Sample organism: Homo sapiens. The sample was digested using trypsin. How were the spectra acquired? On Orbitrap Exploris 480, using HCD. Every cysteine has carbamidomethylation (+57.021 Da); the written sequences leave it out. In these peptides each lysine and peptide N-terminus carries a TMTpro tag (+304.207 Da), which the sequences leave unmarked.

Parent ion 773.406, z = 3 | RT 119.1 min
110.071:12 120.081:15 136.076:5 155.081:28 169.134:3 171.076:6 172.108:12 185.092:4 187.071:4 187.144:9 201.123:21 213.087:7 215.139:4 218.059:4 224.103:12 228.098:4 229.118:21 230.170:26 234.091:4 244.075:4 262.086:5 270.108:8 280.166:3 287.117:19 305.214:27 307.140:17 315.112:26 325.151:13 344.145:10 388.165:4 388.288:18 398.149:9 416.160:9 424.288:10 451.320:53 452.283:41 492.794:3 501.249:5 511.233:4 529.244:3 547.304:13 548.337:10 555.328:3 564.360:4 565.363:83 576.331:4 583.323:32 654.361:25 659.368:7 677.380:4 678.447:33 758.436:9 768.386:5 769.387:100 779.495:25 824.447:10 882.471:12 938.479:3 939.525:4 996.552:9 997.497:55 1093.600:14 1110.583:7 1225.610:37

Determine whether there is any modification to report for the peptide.
No modification to report.

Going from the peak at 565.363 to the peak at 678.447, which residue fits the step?
A residue mass of 113.084, that of leucine or isoleucine (L/I), matches the observed gap of 113.084.

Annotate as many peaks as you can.
y1+ = 451.320; y2+ = 565.363; y3+ = 678.447; y4+ = 779.495; y5+ = 939.525; y6+ = 996.552; y7+ = 1093.600; y7++ = 547.304; b1+ = 452.283; b2+ = 583.323; b3+ = 654.361; b4+ = 769.387; b5+ = 882.471; b6+ = 997.497; b7+ = 1110.583; b8+ = 1225.610; y2-NH3+ = 548.337; a1+ = 424.288; a2+ = 555.328; PG internal = 155.081; DP-CO internal = 185.092; AD internal = 187.071; TL-CO internal = 187.144; DI-CO internal = 201.123; DP internal = 213.087; TL internal = 215.139; GC internal = 218.059; DI internal = 229.118; CT-CO internal = 234.091; CT-H2O internal = 244.075; CT internal = 262.086; DPG internal = 270.108; PGC internal = 315.112; DID internal = 344.145; PGCT internal = 416.160; PGCTL internal = 529.244; imm. F = 120.081; tag ion = 305.214

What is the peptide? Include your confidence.
FMADIDLDPGCTLNK, probability 0.99